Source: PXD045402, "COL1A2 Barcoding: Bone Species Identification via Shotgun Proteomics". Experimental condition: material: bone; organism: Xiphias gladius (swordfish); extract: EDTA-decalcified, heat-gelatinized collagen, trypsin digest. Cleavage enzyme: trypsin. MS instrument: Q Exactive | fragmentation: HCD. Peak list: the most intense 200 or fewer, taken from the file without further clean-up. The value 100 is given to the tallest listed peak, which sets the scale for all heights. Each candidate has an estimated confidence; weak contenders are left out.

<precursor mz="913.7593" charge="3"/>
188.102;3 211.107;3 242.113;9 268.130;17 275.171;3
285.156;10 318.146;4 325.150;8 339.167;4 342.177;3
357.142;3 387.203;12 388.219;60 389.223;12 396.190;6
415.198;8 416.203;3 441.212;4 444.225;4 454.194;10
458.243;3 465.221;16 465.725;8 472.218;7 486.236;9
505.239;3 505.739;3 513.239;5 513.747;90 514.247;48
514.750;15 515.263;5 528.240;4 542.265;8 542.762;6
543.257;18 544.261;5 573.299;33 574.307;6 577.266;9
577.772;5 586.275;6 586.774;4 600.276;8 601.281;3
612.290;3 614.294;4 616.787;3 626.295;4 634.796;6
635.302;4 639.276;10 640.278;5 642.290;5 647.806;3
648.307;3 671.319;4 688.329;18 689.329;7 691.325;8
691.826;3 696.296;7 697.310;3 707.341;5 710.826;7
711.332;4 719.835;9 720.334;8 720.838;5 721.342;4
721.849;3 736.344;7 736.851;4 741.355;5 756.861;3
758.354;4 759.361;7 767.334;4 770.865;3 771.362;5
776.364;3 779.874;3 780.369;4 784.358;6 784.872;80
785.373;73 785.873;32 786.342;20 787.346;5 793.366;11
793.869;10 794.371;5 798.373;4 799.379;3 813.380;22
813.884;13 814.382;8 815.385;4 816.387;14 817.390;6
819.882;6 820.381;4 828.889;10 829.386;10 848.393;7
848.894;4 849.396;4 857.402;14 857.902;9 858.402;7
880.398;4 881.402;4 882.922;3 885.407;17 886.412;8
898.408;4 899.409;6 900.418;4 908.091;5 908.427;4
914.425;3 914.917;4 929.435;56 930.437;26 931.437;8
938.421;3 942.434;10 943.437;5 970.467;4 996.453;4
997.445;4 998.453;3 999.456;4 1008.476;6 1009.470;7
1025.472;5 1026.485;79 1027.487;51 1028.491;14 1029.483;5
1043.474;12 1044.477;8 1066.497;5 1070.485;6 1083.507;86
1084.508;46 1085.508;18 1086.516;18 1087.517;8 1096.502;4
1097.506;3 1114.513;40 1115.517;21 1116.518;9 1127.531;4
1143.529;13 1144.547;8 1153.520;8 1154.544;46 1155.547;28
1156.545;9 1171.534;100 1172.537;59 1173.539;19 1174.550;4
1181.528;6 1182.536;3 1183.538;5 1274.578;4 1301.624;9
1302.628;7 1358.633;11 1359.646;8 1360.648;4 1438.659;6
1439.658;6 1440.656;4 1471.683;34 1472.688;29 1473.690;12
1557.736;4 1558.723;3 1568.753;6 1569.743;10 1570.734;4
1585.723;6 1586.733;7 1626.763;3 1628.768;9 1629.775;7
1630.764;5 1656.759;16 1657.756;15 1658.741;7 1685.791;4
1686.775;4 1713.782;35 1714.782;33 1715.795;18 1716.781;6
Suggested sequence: unknown